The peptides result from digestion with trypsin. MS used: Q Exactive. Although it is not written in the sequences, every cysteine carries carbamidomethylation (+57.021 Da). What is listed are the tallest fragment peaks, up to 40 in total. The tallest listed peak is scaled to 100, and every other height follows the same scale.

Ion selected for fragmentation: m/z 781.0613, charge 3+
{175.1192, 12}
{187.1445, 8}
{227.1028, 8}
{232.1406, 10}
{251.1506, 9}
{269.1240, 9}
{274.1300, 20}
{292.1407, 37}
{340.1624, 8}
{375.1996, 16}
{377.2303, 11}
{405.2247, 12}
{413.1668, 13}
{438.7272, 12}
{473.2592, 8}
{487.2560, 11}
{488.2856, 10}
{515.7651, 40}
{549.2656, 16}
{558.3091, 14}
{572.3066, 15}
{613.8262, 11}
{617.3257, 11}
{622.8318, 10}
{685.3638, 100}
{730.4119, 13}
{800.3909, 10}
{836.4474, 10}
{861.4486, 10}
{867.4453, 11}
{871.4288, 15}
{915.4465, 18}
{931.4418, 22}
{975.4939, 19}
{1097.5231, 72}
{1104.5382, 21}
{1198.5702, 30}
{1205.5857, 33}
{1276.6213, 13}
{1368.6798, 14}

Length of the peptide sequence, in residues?
It contains 22 residues.

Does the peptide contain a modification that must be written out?
No reportable modification.

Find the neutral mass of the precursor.
2340.162 Da, where the mass equals 3 times (m/z − 1.00728).

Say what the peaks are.
175.1192 y1, 685.3638 y6, 800.3909 y7, 871.4288 y8, 1097.5231 y10, 549.2656 y10++, 1198.5702 y11, 1368.6798 y13, 292.1407 b3, 405.2247 b4, 836.4474 b8, 487.2560 b9++, 515.7651 b10++, 572.3066 b11++, 622.8318 b12++, 274.1300 b3-H2O, 613.8262 b12-H2O++, 377.2303 a4, 227.1028 internal PE, 251.1506 internal HI, 413.1668 internal PEAD

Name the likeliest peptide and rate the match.
GPHIFNLGHGITPEADPENVAR
Conf.: near certain, 99%
Further peaks fit a co-eluting peptide: AGGTATENMLEIAER (2+), giving 375.1996 y3, 488.2856 y4, 617.3257 y5, 730.4119 y6, 861.4486 y7, 975.4939 y8, 1104.5382 y9, 1205.5857 y10, 1276.6213 y11